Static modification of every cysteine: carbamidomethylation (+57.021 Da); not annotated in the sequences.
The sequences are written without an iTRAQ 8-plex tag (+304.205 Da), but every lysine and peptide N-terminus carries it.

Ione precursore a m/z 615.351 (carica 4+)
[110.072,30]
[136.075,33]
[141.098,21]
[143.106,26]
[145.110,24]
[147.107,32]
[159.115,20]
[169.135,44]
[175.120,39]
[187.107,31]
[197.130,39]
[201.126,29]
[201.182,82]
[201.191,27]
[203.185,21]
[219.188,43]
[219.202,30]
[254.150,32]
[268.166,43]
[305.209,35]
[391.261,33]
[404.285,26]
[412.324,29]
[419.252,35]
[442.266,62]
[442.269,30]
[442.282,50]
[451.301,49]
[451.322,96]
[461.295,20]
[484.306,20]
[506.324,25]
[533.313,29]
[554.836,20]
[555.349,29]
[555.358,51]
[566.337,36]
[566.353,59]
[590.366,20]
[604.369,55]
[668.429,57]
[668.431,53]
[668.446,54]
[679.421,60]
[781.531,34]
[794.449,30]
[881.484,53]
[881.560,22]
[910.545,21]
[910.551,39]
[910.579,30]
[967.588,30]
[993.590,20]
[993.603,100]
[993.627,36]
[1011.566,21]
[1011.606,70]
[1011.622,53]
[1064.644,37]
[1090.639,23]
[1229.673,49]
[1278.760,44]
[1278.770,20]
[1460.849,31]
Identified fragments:
- y1, 451.32
- y2, 566.35
- y3, 679.42
- y4, 794.45
- y5, 881.48
- b1, 442.27
- b2, 555.36
- b3, 668.45
- b4, 781.53
- b4^2+, 391.26
- b5, 910.58
- b6, 1011.61
- b7^2+, 554.84
- b8^2+, 604.37
- b9, 1278.77
- b6-H2O, 993.60
- b7-H2O, 1090.64
- b11-H2O, 1460.85
- internal-PVA, 268.17
- immonium H, 110.07
First choice: HILLETPVALSVSDLDK
Chance of being right: 99%
Modifications: only the fixed ones | Elemental formula: C97[13C]14H188N26[15N]2O33 | Calculated monoisotopic mass: 2457.4304 Da | Share of listed intensity explained: 38% | Precursor neutral mass: 2457.375 Da

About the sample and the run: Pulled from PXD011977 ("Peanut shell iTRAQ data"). The origin of the sample is Arachis hypogaea. Experimental condition: run type: fraction series; material: shell; extract: high-pH reversed-phase peptide fraction; itraq channels: mixed treatment conditions. The digest was prepared with trypsin. Mass spectrometer: TripleTOF 5600.